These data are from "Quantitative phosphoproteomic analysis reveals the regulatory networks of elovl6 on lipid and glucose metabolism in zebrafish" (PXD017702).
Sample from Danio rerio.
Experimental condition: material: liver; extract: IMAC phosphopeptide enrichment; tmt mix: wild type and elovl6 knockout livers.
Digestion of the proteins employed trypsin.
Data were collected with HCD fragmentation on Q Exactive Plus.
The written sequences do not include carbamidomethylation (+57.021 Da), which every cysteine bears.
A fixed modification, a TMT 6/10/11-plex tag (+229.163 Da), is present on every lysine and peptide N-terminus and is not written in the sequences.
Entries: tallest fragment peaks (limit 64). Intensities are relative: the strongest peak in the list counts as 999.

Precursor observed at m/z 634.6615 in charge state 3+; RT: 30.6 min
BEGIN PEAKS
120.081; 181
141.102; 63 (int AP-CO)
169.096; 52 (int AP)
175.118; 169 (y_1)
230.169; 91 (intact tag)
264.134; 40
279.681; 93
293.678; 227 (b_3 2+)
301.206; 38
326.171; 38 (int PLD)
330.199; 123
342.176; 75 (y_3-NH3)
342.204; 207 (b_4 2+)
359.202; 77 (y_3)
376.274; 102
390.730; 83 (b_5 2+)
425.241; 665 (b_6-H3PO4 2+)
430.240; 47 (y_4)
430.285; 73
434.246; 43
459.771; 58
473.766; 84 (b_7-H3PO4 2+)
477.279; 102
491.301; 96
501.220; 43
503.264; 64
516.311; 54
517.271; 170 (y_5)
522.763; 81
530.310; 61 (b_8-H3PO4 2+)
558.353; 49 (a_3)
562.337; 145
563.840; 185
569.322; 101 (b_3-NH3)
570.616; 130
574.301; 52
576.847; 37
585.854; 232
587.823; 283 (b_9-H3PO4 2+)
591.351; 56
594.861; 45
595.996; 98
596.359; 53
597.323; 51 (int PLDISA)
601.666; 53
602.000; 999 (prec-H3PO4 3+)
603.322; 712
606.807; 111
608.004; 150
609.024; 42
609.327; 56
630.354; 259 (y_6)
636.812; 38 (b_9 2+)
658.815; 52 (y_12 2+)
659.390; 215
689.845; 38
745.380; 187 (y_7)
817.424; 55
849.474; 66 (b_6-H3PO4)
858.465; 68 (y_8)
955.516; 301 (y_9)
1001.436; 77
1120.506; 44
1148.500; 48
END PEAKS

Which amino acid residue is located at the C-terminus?
R, arginine.

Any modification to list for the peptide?
Yes, modified as follows: phosphorylation on S6.

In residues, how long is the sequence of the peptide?
Residues: 15.

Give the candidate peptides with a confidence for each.
RAEPPS[Phospho]PLDISAPSR, 99%